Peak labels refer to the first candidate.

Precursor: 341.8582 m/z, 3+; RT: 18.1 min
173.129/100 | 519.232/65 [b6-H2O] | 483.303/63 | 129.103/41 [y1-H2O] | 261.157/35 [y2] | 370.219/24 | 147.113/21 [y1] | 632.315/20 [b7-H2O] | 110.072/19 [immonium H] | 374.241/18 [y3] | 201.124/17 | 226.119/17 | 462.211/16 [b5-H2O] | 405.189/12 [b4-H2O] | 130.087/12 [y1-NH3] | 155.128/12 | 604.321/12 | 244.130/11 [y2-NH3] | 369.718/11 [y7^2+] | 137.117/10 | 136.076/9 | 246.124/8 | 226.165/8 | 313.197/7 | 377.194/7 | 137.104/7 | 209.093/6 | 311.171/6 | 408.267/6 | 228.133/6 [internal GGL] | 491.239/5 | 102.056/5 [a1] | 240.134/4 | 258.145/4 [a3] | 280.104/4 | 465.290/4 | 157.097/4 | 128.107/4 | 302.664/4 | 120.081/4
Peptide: EGVHGGLINK [high]
Mods: none
Molecular formula: C44H74N14O14
Monoisotopic mass: 1022.5509 Da
Mass error: +1.8 ppm
Bonds covered: 4 of 9
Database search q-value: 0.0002
Protein match: Profilin-1 (PFN1, P07737)
Taxon: Homo sapiens
Precursor neutral mass: 1022.553 Da

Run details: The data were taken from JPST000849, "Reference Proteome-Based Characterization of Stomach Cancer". In terms of species, the sample is from Homo sapiens. Protein digestion was performed with trypsin. Spectra from Q Exactive, fragmentation method HCD.